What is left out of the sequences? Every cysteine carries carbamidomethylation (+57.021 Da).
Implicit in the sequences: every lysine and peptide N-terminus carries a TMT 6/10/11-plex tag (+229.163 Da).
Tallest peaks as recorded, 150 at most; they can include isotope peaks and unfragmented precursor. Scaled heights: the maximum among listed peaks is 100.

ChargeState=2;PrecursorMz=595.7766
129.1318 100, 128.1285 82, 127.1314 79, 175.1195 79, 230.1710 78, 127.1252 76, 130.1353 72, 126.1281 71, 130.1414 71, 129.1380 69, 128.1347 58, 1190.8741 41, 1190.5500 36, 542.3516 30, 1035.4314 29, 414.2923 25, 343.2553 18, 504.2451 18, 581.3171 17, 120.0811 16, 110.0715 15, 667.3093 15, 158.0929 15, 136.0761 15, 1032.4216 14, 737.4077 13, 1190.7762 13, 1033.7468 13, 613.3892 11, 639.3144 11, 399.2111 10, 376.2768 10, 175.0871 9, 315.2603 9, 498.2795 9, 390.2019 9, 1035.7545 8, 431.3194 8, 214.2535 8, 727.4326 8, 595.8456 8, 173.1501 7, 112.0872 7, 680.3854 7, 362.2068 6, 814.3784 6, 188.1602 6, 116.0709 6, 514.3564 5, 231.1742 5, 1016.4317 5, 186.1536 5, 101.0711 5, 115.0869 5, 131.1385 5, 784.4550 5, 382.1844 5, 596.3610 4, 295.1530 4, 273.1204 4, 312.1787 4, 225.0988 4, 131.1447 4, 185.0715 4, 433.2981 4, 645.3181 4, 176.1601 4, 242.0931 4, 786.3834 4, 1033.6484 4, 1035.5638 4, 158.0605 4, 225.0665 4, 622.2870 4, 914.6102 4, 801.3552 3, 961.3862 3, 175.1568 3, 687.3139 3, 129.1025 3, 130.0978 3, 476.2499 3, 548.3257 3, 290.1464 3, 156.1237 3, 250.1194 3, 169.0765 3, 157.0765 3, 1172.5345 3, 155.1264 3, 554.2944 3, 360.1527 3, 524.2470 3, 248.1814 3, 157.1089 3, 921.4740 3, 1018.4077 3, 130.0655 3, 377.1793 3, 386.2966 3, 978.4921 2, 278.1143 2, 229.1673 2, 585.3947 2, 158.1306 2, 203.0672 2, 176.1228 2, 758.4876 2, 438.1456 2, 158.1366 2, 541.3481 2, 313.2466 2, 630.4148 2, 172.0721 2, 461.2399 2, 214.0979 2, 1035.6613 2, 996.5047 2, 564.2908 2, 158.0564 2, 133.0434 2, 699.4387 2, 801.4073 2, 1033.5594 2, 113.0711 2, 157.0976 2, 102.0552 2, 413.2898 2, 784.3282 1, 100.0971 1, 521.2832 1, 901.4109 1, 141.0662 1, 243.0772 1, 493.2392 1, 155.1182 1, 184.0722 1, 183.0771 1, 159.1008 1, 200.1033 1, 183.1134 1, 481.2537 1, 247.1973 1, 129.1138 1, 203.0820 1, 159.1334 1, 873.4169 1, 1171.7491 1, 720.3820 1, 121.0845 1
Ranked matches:
- CNYFSDR, almost certain
Mods: only the fixed ones; Molecular formula: C48[13C]4H76N13[15N]O16S; Calculated mass: 1189.5389 Da; Matched intensity: 65%; Bond coverage: 6 of 6; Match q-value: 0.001; Protein's organism: Homo sapiens
Fragment assignments:
129.1318	tag reporter
128.1285	tag reporter
127.1314	tag reporter
175.1195	y1
230.1710	tag ion
127.1252	tag reporter
130.1353	tag reporter
126.1281	tag reporter
130.1414	tag reporter
129.1380	tag reporter
128.1347	tag reporter
1190.5500	prec
504.2451	b2
120.0811	immonium F
667.3093	b3
158.0929	y1-NH3
136.0761	immonium Y
639.3144	a3
390.2019	b1
112.0872	immonium R-NH3
362.2068	a1
814.3784	b4
231.1742	tag ion isotope
1016.4317	b6
131.1385	tag reporter
273.1204	y2-NH3
131.1447	tag reporter
786.3834	a4
801.3552	y6
687.3139	y5
476.2499	a2
290.1464	y2
360.1527	y3-NH3
524.2470	y4
157.1089	y1-H2O
377.1793	y3
176.1228	y1 isotope
133.0434	immonium C(cam)
784.3282	y6-NH3
901.4109	b5
129.1138	immonium R
873.4169	a5
121.0845	immonium F isotope

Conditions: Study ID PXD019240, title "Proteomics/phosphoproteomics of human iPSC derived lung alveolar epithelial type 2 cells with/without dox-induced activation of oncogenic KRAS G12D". Source organism: Homo sapiens. Protease used: trypsin. Instrument = Q Exactive HF-X. Charge deconvolution was applied to those fragments whose charge was readable.